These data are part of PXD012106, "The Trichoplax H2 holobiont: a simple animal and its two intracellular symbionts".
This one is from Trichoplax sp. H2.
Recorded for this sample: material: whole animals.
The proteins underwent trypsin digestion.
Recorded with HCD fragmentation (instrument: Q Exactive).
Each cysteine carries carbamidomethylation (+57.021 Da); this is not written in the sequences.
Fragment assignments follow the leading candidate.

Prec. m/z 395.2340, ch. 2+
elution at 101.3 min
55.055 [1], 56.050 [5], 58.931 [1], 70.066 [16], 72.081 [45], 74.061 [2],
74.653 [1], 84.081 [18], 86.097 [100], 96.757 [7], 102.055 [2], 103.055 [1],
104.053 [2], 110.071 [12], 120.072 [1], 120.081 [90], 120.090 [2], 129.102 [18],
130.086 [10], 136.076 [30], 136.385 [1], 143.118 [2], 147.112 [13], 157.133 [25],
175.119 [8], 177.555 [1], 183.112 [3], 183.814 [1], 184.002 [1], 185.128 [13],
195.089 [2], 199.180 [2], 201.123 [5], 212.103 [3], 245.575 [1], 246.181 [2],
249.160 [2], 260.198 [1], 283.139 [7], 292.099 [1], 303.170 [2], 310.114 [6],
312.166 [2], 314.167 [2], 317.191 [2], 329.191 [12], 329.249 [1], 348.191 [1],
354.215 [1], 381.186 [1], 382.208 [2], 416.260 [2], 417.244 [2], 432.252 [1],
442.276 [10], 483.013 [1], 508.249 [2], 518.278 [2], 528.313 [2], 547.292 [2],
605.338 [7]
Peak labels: 175.12 = y1 +R, 329.19 = y3 +GP, 442.28 = y4 +L, 605.34 = y5 +Y, 303.17 = y5 2+, 185.13 = b2 +LA, 348.19 = b3 +Y, 312.17 = y3-NH3, 157.13 = a2, 70.07 = Imm-P, 86.10 = Imm-L/I, 136.08 = Imm-Y
Candidate peptides:
- LAYLGPR	80%
- something else	20%
Measured neutral mass: 788.453 Da